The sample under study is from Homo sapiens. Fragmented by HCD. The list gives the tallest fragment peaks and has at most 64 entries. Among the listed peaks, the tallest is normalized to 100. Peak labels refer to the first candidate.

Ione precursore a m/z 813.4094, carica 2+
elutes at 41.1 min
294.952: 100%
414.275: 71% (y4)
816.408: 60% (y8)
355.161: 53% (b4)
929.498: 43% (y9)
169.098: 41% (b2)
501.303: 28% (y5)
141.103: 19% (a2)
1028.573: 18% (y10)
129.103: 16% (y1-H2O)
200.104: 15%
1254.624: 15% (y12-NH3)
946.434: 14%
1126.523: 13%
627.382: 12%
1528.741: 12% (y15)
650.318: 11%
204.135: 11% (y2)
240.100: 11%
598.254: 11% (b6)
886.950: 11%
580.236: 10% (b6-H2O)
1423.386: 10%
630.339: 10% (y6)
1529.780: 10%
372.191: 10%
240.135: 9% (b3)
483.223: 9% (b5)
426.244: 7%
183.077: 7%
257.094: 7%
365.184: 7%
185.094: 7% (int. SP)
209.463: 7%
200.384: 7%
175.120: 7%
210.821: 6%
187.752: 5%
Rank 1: PAADQDVLGEESPLGK (prob. 0.99)
Modifications: none | Calculated mass: 1624.7944 Da | Precursor mass error: +6.0 ppm | Share of listed intensity explained: 62% | Source protein: NF-kappa-B essential modulator (IKBKG, Q9Y6K9) | Measured neutral mass: 1624.804 Da